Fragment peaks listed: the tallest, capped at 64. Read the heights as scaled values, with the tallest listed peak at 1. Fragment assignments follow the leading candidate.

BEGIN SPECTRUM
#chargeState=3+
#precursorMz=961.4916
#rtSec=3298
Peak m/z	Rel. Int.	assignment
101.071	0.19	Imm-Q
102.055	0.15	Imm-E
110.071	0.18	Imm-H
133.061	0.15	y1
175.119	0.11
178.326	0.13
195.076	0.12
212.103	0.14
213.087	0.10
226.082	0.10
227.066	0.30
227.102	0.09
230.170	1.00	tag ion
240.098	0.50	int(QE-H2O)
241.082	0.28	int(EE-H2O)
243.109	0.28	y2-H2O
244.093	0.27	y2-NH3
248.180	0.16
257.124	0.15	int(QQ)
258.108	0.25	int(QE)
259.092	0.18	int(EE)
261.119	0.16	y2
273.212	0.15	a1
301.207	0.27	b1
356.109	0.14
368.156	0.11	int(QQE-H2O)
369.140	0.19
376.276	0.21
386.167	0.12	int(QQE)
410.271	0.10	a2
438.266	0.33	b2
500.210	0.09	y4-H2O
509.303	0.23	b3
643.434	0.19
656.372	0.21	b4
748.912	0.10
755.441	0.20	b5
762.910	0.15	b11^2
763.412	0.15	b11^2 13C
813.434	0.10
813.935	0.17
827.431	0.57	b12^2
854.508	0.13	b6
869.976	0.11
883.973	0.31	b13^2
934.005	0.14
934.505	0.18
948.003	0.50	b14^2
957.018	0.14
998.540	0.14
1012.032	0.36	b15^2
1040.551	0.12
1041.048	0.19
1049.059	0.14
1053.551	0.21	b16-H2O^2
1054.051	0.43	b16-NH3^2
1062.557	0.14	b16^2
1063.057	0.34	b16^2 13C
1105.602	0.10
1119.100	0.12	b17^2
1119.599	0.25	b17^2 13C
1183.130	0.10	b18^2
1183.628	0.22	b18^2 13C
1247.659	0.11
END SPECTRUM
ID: [TMT6plex]-AHAFVVQQREEELQQTLQQEQN
Match probability: 99%
Close rivals: none found
Monoisotopic mass: 2881.4521 Da
Intensity explained: 72%
From protein: Plectin (Plec, Q9QXS1)
Position in protein: 2198-2219
Species: Mus musculus
Peptide ends: one end was not made by the enzyme
Order taken from the database: Q7-E11, Q19-E20

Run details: Taxonomy: Mus musculus. Experimental condition: strain: C57BL/6J; material: quadriceps muscle; extract: TiO2 phosphopeptide enrichment (acetyl-lysine flow-through); sex: female; mixed groups: young, aged, aged + Corylin, pooled reference. The proteins underwent trypsin digestion. Acquisition instrument: Orbitrap Fusion Lumos.